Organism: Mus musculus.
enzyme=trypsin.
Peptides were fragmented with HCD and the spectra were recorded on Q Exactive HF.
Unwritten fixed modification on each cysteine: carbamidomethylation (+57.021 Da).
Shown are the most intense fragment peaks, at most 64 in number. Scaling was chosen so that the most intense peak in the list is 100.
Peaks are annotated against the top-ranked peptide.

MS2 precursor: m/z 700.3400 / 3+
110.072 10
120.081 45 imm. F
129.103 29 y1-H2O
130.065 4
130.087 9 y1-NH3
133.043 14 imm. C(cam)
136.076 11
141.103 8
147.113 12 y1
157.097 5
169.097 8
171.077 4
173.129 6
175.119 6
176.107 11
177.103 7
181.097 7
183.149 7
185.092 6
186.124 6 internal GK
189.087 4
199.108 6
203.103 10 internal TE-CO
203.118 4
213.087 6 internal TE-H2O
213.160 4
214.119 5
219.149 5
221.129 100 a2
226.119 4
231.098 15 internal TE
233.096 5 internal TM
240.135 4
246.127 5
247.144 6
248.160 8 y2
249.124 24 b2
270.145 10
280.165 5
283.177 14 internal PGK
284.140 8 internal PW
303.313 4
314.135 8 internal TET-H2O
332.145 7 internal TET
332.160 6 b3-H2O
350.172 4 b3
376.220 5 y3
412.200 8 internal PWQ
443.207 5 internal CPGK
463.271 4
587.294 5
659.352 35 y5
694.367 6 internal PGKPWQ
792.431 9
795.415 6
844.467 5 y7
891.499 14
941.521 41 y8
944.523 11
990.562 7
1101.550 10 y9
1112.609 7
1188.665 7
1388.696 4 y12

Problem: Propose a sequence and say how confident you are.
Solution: TFTETMSSLCPGKPWQTK
Certainty: confident

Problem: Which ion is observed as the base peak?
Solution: m/z 221.129 = a2; the first 2 residues (TF), charge 1+, minus CO.

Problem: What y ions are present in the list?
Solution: y1, y2, y3, y5, y7, y8, y9 and y12.